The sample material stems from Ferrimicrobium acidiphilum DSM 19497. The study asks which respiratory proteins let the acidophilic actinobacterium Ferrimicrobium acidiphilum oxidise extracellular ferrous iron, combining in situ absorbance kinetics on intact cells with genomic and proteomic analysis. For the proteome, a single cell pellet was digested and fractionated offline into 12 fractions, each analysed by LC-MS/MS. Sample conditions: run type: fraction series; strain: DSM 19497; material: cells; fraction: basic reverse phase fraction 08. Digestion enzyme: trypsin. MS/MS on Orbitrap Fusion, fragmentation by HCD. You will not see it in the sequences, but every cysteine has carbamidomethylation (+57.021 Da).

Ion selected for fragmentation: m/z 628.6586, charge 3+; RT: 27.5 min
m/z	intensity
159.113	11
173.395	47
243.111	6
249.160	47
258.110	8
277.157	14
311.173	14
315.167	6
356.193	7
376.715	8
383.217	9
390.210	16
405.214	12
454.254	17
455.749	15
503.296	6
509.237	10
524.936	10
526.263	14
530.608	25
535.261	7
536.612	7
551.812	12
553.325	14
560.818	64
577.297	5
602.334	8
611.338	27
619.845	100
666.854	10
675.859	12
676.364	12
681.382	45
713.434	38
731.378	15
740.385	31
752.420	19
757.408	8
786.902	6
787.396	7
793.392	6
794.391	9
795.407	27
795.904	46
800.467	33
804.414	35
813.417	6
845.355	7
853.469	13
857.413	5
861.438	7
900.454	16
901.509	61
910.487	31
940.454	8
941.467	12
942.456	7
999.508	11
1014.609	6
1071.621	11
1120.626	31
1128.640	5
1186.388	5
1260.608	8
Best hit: YLQEETPLGTAGAVAHAR (99%)
Formula: C82H130N24O27; Calculated mass: 1882.9537 Da; Mass error: +0.1 ppm; Cleavages seen: 13 of 17; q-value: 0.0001; Protein: D-glycero-alpha-D-manno-heptose 1-phosphate guanylyltransferase (hddC2, A0A0D8FXH3); Residues: 76-93; Taxon: Ferrimicrobium acidiphilum; Precursor neutral mass: 1882.954 Da; Stretches of unproven order: Y1-L2, P7-L8, H16-R18
Peak assignments:
- 249.16: a2
- 258.11: int. QE
- 277.16: b2
- 376.72: y8(2+)
- 383.22: y3
- 405.21: b3
- 454.25: y4
- 455.75: y10(2+)
- 536.61: y16(3+)
- 551.81: y12-H2O(2+)
- 553.33: y5
- 560.82: y12(2+)
- 602.33: y13-H2O(2+)
- 611.34: y13(2+)
- 666.85: y14-H2O(2+)
- 675.86: y14(2+)
- 676.36: y14(2+) isotope
- 681.38: y7
- 731.38: y15-H2O(2+)
- 740.39: y15(2+)
- 752.42: y8
- 795.41: y16-H2O(2+)
- 795.90: y16-NH3(2+)
- 804.41: y16(2+)
- 853.47: y9
- 910.49: y10
- 1120.63: y12
- 1260.61: b12
Probably co-isolated: QGGITSPIIGASR (2+, m/z 628.85): b3 243.11, b4 356.19, y4 390.21, y5 503.30, y7 713.43, y8 800.47, y9 901.51, y11 1071.62, y12 1128.64